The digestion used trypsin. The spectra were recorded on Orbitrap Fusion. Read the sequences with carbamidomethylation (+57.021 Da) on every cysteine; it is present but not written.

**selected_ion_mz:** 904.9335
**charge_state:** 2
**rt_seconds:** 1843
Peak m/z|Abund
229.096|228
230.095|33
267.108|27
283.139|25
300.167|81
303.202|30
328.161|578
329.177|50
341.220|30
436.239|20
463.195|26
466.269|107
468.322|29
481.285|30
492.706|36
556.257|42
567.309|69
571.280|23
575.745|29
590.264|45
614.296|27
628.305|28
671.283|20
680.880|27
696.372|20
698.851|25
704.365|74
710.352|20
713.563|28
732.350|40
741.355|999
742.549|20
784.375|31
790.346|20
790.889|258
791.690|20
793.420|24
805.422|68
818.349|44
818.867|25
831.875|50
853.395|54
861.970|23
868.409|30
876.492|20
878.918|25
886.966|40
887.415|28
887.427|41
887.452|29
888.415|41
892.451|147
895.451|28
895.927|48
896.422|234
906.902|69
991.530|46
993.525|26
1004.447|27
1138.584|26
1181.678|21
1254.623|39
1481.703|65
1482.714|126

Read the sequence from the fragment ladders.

Neutral precursor mass: 1807.852 Da, from m/z 904.9335 at charge 2+.

Start at 19.018 (water plus a proton) and follow the y series from the C-terminus:
y? 303.202: +284.184 = tentatively K + R, order unknown
y? 466.269: +163.067 = Y
y? 567.309: +101.040 = T
y? 704.365: +137.056 = H
y? 805.422: +101.057 = T
y? 892.451: +87.029 = S
y? 991.530: +99.079 = V
y? 1138.584: +147.054 = F
y? 1481.703: +343.119 = unidentified residues
MH+ - last y ion: 327.16 = unidentified residues

From the N-terminus, the b series, with one proton (1.007) as its origin:
b2 229.096: +228.089 = tentatively M + P, or N + N, order unknown
b3 328.161: +99.065 = V
b5 556.257: +228.096 = tentatively D + L/I, or E + V, or M + P, or N + N, order unknown
b6 671.283: +115.026 = D
b7 818.349: +147.066 = F
b? 1004.447: +186.098 = tentatively W, or S + V, order unknown

That gives <228.089>V<228.096>DFVSTHTY<284.184>; these steps do not settle the rest.

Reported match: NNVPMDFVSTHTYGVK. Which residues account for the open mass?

- NN: calculated 228.086, observed 228.089
- PM: calculated 228.093, observed 228.096
- GVK: calculated 284.185, observed 284.184
Its calculated mass is 1807.856 Da, and the precursor gives 1807.852.

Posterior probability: 99%
Explained peaks: 303.202 y3 | 466.269 y4 | 567.309 y5 | 704.365 y6 | 805.422 y7 | 892.451 y8 | 991.530 y9 | 1138.584 y10 | 1481.703 y13 | 741.355 y13(2+) | 790.889 y14(2+) | 229.096 b2 | 328.161 b3 | 556.257 b5 | 671.283 b6 | 818.349 b7 | 1004.447 b9 | 831.875 b15(2+) | 732.350 y13-H2O(2+) | 300.167 a3 | 895.927 precursor-H2O(2+) | 896.422 precursor-NH3(2+) | 590.264 internal PMDFV